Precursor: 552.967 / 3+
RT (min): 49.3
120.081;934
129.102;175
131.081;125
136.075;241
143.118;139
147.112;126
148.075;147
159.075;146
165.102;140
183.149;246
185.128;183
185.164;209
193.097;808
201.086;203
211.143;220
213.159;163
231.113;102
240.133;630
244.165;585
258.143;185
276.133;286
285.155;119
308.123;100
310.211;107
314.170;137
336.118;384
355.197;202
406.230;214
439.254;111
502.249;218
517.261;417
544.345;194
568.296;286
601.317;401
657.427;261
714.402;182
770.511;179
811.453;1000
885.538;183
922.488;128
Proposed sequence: GTVLAEFQPLVEEPK, 99%
Modified residues: none | Chemical formula: C76H121N17O24 | Monoisotopic mass: 1655.8770 Da | Bonds covered: 8 of 14 | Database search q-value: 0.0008 | Precursor neutral mass: 1655.879 Da
Assigned peaks: imm F 120.081 | y1-H2O 129.102 | a2 131.081 | y1 147.112 | b2 159.075 | int(PL-CO) 183.149 | int(LA) 185.128 | int(VL-CO) 185.164 | int(AE) 201.086 | int(PL) 211.143 | int(VL) 213.159 | b3-H2O 240.133 | y2 244.165 | b3 258.143 | int(FQ) 276.133 | int(PLV) 310.211 | int(LAE) 314.170 | y3-H2O 355.197 | y7++ 406.230 | int(PLVE) 439.254 | y4 502.249 | int(PLVEE) 568.296 | y5 601.317 | y6 714.402 | y7 811.453 | y8-NH3 922.488

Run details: Runs compare knockout and wild-type samples across two acquisition batches. The later batch pairs liver and lung samples from individual knockout and wild-type animals; the earlier batch splits samples into H and L groups. Experimental condition: material: liver. Proteolysis was carried out with trypsin. Note that fragmentation was by HCD.